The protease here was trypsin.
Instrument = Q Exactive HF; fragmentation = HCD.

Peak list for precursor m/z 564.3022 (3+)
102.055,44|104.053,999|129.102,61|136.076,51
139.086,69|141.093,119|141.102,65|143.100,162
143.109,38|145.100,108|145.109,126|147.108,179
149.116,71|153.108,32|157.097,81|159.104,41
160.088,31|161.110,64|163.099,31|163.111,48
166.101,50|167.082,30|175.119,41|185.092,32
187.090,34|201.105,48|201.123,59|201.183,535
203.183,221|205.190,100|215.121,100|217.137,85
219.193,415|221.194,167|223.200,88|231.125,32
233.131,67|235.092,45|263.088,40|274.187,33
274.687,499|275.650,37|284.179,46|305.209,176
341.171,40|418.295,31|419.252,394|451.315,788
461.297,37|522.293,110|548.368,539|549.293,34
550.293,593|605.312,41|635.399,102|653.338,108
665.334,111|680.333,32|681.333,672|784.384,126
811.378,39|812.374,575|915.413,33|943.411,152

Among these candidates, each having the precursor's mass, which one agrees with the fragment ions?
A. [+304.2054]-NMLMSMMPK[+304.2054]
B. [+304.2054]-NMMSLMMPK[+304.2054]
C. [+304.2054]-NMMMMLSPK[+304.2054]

Choose C, [+304.2054]-NMMMMLSPK[+304.2054].

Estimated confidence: confident, 99%
Assignments:
- y1, 451.315
- y2, 548.368
- y2^2, 274.687
- y3, 635.399
- b1, 419.252
- b2, 550.293
- b3, 681.333
- b4, 812.374
- b5, 943.411
- a2, 522.293
- a3, 653.338
- a5, 915.413
- int. SP-CO, 157.097
- int. SP-H2O, 167.082
- int. SP, 185.092
- int. LS, 201.123
- int. MM-CO, 235.092
- int. MM, 263.088
- imm(M), 104.053
- cleaved tag, 305.209